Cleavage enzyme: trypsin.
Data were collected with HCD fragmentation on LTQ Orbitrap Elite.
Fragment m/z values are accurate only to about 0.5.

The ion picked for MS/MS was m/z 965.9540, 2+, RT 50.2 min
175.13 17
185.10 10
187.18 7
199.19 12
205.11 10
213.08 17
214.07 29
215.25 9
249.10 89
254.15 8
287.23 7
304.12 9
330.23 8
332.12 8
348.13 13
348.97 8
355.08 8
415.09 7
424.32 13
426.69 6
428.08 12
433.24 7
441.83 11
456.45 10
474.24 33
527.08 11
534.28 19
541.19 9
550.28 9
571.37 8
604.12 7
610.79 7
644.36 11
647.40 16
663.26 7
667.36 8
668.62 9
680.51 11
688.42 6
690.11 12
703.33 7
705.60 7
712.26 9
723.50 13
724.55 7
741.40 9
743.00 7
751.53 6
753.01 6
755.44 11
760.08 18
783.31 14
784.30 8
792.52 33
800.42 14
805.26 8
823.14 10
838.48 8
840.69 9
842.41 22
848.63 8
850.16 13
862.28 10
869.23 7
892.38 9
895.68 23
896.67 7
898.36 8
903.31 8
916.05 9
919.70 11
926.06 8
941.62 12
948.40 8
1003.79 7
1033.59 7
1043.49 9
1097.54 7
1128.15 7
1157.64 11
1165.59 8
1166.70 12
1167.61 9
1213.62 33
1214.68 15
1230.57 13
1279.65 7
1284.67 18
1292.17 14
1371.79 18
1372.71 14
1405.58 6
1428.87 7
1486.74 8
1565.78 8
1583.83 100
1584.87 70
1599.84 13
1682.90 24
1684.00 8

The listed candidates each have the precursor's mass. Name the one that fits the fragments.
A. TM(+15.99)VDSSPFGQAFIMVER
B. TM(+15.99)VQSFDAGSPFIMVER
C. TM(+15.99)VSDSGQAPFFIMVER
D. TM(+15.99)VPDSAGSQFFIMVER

TM(+15.99)VPDSAGSQFFIMVER (D). In terms of matched b and y ions, the counts are 12 for A, 12 for B, 13 for C and 16 for D.

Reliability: confident, 99%
Fragment ions: 175.13: y(1), 249.10: b(2), 287.23: y(2)-NH3, 304.12: y(2), 330.23: b(3)-H2O, 348.13: b(3), 534.28: y(4), 647.40: y(5) or b(6), 792.52: y(14)++, 862.28: b(9), 941.62: y(7), 1213.62: y(10), 1214.68: y(10) isotope, 1284.67: y(11), 1371.79: y(12), 1372.71: y(12) isotope, 1486.74: y(13), 1565.78: y(14)-H2O, 1583.83: y(14), 1584.87: y(14) isotope, 1599.84: a(15), 1682.90: y(15), 1684.00: y(15) isotope